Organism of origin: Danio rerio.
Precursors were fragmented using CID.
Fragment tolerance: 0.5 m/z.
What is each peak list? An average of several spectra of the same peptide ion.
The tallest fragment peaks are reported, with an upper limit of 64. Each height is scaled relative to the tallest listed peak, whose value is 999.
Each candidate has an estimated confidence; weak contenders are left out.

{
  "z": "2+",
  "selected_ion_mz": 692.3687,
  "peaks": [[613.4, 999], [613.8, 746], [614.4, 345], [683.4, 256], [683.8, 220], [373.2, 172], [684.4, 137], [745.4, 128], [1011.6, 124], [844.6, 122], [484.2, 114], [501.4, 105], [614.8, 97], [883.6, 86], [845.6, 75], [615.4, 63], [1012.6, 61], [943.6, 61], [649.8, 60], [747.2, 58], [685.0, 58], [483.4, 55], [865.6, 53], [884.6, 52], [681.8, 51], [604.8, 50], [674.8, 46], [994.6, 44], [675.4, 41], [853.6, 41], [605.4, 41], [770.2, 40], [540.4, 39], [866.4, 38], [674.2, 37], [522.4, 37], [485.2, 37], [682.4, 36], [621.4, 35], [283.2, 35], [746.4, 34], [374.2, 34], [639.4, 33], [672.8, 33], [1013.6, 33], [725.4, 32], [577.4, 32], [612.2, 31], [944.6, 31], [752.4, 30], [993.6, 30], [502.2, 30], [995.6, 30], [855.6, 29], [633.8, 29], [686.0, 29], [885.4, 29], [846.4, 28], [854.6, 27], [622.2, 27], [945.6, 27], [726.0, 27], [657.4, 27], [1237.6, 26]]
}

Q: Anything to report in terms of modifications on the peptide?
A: No, none to report.

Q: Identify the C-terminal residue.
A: Lysine, written K.

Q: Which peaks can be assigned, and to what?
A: y3 373.2, y4 501.4, y6 745.4, y7 844.6, y8 943.6, y11++ 613.4, b6 540.4, b7 639.4, b9 883.6, b10 1011.6, b12 1237.6, y4-H2O 483.4, y4-NH3 484.2, b6-H2O 522.4, b7-H2O 621.4, b8-H2O 752.4, b9-H2O 865.6, b10-H2O 993.6, b10-NH3 994.6, prec-H2O++ 683.4, y3 isotope 374.2, y4-NH3 isotope 485.2, y4 isotope 502.2, y6 isotope 746.4, y7 isotope 845.6, b9 isotope 884.6, y8 isotope 944.6, b10-NH3 isotope 995.6, b10 isotope 1012.6

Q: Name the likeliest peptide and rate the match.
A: {"ASPGQVVMLQPEK": "high"}

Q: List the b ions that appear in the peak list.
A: b6, b7, b9, b10 and b12.

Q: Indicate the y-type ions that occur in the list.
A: y3, y4, y6, y7, y8 and y11.

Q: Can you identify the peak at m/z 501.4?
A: m/z 501.4 is due to y4, that is, the last 4 residues (QPEK), charge 1+.

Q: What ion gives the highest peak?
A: m/z 613.4 = y11++; the last 11 residues (PGQVVMLQPEK), charge 2+.